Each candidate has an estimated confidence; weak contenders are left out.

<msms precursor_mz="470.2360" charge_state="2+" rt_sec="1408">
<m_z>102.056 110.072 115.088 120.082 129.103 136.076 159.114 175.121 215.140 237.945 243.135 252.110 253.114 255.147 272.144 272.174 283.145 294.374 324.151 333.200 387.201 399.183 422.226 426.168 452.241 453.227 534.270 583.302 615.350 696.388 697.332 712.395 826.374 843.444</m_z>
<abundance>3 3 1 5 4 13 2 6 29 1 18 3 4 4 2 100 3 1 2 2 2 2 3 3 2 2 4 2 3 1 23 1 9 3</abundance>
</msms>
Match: LEYFDPR (99%)
Mods: none | Cleavages seen: 6 of 6 | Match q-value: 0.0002 | Protein: Pyridine nucleotide-disulfide oxidoreductase (C3Y92_19830, A0A4P6HQF6) | Residues whose order the peaks leave open: none
Annotated peaks: 102.06 [immonium E], 120.08 [immonium F], 136.08 [immonium Y], 175.12 [y1], 215.14 [a2], 243.14 [b2], 255.15 [y2-NH3], 272.17 [y2], 387.20 [y3], 426.17 [int(YFD)], 534.27 [y4], 697.33 [y5], 826.37 [y6]

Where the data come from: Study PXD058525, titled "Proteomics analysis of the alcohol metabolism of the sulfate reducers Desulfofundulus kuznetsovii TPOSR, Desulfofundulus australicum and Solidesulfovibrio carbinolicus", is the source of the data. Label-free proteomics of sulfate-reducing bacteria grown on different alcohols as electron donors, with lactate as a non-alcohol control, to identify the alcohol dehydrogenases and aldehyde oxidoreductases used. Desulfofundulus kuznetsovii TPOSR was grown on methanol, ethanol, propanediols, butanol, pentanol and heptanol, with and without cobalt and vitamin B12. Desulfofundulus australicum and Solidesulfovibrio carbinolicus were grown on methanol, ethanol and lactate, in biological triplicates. Proteolysis: trypsin. Instrument: Orbitrap Exploris 480 (fragmentation by HCD).